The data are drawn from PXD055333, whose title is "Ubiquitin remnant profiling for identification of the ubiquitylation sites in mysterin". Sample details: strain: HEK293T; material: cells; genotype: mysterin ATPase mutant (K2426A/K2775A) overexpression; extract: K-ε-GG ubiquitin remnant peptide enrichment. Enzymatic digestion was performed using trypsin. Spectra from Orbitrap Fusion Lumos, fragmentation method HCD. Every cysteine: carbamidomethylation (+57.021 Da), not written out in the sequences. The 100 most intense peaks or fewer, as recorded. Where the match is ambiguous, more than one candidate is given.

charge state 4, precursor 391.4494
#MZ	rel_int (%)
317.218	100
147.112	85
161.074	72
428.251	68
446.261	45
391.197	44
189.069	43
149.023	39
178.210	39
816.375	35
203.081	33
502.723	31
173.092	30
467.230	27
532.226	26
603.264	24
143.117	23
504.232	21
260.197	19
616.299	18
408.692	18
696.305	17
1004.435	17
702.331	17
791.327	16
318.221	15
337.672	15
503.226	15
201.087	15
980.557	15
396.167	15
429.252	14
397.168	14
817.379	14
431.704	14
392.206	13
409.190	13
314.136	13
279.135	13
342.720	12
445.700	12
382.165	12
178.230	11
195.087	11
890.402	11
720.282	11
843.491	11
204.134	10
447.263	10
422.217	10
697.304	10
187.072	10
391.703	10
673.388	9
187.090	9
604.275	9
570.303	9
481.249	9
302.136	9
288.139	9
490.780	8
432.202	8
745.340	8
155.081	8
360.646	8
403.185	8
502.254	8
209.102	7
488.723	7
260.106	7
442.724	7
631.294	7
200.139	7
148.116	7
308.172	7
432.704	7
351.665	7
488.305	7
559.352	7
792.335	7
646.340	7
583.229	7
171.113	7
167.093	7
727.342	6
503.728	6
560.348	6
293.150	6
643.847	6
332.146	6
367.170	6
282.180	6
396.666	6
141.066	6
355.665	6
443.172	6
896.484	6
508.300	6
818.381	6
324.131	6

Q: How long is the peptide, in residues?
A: It contains 15 residues.

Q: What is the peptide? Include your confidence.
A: {"GMAEGHHAVNIEGLK": 0.99}

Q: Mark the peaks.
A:
ion	m/z
int AV-CO	143.117
y1	147.112
y1 isotope	148.116
a2	161.074
int GH-CO	167.093
int AV	171.113
int AE-CO	173.092
int EG	187.072
b2	189.069
int GH	195.087
int AE	201.087
int HA	209.102
b3	260.106
y2	260.197
int HAV	308.172
y3	317.218
y3 isotope	318.221
int EGH	324.131
int GHH	332.146
b7++	360.646
b8++	396.167
b8++ isotope	396.666
int GHHA	403.185
int HAVN	422.217
y4-H2O	428.251
y4-H2O isotope	429.252
b9++	445.700
y4	446.261
y4 isotope	447.263
y9++	490.780
b10++	502.723
b10++ isotope	503.226
b10++ 2nd isotope	503.728
y5	559.352
b6	583.229
y6	673.388
b7	720.282
b8	791.327
b8 isotope	792.335
y8	843.491
b9	890.402
y9	980.557
b10	1004.435

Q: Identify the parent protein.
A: KN motif and ankyrin repeat domain-containing protein 1 (KANK1, Q14678), residues 1045 to 1059.

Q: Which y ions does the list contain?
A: y1, y2, y3, y4, y5, y6, y8 and y9.

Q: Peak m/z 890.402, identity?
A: m/z 890.402 = b9; the first 9 residues (GMAEGHHAV), charge 1+.